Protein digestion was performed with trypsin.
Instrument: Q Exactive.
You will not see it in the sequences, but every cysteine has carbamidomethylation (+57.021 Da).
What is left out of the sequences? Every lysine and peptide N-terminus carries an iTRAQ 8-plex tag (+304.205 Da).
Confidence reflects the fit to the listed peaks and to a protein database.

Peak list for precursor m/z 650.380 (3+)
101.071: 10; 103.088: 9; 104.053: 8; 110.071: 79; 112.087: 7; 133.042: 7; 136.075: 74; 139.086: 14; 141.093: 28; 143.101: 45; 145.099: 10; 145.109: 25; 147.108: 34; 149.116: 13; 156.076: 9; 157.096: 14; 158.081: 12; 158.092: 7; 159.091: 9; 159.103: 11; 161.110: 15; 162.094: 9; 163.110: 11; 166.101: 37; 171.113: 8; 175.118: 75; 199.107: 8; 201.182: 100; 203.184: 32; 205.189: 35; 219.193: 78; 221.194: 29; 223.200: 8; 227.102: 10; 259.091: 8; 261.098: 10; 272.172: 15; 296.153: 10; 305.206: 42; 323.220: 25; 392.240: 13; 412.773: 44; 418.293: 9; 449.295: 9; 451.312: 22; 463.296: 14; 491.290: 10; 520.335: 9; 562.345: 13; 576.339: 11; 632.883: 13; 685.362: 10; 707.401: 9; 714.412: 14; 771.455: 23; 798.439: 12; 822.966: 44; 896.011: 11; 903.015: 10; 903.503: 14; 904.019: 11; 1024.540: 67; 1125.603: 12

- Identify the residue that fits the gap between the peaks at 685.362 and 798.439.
  The separation is 113.077, consistent with leucine or isoleucine (L/I) at residue mass 113.084.

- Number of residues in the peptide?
  Number of residues: 11.

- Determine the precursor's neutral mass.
  The value is 1948.118 Da, the product of (m/z − 1.00728) and 3.

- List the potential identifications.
    SKTPEIYLAYR [99%]

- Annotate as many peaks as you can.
  112.087 = imm R-NH3; 136.075 = imm Y; 158.092 = y1-NH3; 175.118 = y1; 392.240 = b1; 412.773 = b2^2; 463.296 = b3^2; 576.339 = b5^2; 632.883 = b6^2; 685.362 = y5; 714.412 = b7^2; 798.439 = y6; 1024.540 = y8; 1125.603 = y9

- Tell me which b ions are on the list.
  b1, b2, b3, b5, b6 and b7.